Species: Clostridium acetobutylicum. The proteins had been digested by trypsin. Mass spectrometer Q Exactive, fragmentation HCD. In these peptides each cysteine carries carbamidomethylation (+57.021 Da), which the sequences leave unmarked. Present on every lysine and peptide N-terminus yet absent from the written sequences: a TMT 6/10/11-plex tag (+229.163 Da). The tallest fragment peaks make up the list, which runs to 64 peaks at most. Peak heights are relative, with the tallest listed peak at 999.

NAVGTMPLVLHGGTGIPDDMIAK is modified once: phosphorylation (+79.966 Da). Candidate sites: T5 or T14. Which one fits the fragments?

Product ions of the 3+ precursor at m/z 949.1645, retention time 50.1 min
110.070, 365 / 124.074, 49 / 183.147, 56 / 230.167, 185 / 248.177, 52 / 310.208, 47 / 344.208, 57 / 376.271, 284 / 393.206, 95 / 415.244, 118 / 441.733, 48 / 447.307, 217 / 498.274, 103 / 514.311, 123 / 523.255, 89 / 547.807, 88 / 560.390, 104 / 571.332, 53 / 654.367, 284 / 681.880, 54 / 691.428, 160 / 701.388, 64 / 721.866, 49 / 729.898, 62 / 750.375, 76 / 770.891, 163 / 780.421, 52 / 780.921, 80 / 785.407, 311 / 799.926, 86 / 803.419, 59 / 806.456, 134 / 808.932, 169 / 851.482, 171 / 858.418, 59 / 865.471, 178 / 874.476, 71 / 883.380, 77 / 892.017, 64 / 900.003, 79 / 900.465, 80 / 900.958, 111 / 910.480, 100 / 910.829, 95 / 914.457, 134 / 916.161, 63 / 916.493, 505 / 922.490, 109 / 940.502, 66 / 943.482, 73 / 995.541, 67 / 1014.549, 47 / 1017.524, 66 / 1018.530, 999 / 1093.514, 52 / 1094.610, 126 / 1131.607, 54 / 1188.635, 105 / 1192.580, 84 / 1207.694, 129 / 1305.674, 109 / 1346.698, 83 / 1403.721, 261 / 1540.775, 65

Evidence: y13++ at 770.891, b10 at 1305.674 and y12 at 1403.721. Fits T5. Does not fit T14. The modified site is T5, giving NAVGT[Phospho]MPLVLHGGTGIPDDMIAK.

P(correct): 99%
Fragment annotation: 376.271 = y1, 447.307 = y2, 560.390 = y3, 691.428 = y4, 806.456 = y5, 1018.530 = y7, 1131.607 = y8, 1188.635 = y9, 1346.698 = y11, 1403.721 = y12, 1540.775 = y13, 770.891 = y13++, 344.208 = b1, 415.244 = b2, 514.311 = b3, 571.332 = b4, 883.380 = b6, 1093.514 = b8, 1192.580 = b9, 1305.674 = b10, 721.866 = b11++, 750.375 = b12++, 914.457 = b16++, 654.367 = b5-H3PO4, 785.407 = b6-H3PO4, 995.541 = b8-H3PO4, 1094.610 = b9-H3PO4, 1207.694 = b10-H3PO4, 701.388 = b12-H3PO4++, 729.898 = b13-H3PO4++, 780.421 = b14-H3PO4++, 808.932 = b15-H3PO4++, 865.471 = b16-H3PO4++, 916.493 = prec-H3PO4+++, 943.482 = prec-NH3+++, 310.208 = PLV internal, 110.070 = H immonium, 230.167 = whole tag, 780.921 = b14-H3PO4++ isotope